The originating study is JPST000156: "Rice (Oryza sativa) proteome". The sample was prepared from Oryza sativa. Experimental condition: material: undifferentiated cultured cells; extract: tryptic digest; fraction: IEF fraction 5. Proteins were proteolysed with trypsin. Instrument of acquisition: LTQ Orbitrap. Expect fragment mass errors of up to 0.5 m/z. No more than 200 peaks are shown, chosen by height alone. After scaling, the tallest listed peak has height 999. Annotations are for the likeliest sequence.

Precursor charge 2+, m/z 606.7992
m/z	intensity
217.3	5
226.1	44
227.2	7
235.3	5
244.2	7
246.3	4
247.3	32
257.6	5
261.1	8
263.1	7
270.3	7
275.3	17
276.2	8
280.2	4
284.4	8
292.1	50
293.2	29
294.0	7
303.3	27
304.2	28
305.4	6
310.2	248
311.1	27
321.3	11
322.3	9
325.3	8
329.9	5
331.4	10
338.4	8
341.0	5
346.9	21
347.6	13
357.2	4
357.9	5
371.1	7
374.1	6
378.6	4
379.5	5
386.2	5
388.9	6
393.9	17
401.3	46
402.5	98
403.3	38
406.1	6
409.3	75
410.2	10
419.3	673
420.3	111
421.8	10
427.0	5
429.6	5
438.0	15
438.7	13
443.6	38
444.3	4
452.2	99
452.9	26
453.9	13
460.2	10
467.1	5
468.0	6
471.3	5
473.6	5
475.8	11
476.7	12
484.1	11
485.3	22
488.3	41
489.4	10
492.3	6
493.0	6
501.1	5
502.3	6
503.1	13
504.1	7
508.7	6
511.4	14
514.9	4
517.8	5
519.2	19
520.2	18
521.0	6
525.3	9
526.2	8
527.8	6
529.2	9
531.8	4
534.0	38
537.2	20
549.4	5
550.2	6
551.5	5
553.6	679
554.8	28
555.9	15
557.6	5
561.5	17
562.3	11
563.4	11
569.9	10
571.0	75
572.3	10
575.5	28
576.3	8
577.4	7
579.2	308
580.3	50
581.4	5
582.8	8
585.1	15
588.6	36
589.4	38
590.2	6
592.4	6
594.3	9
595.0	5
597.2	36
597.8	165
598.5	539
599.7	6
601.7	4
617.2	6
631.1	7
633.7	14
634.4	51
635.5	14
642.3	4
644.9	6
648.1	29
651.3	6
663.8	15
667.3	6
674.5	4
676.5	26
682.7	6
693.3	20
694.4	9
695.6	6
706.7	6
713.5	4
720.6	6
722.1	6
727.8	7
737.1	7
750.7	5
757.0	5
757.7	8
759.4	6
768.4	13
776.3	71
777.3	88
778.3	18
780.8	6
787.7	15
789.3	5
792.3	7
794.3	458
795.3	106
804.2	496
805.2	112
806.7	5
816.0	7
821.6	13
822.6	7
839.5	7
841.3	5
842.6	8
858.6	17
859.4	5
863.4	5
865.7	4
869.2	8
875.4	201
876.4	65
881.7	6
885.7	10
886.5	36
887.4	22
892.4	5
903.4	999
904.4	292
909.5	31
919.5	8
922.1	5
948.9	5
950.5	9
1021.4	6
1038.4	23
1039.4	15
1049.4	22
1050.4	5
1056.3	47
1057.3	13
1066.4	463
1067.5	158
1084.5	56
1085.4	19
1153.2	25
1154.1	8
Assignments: y(2)-18 = 292.1 | b(2) = 304.2 | y(2) = 310.2 | b(3)-18 = 401.3 | y(3) = 409.3 | y(3) isotope = 410.2 | b(3) = 419.3 | b(3) isotope = 420.3 | b(7)(2+) = 452.2 | y(4) = 537.2 | b(4) = 579.2 | b(4) isotope = 580.3 | precursor-18(2+) = 597.8 | y(5) = 634.4 | y(5) isotope = 635.5 | y(6)-17 = 777.3 | y(6)-17 isotope = 778.3 | y(6) = 794.3 | y(6) isotope = 795.3 | b(6) = 804.2 | b(6) isotope = 805.2 | a(7) = 875.4 | b(7)-17 = 886.5 | b(7)-17 isotope = 887.4 | b(7) = 903.4 | b(7) isotope = 904.4 | y(7) = 909.5 | b(8)-17 = 1049.4 | b(8)-17 isotope = 1050.4 | b(8) = 1066.4 | b(8) isotope = 1067.5
Peptide call: RFDC(+57.02)PQVYK (confidence 0.99)
Formula: C54H81N15O15S | Error: +6.7 ppm | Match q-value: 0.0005 | Taxon: Oryza sativa | Precursor neutral mass: 1211.584 Da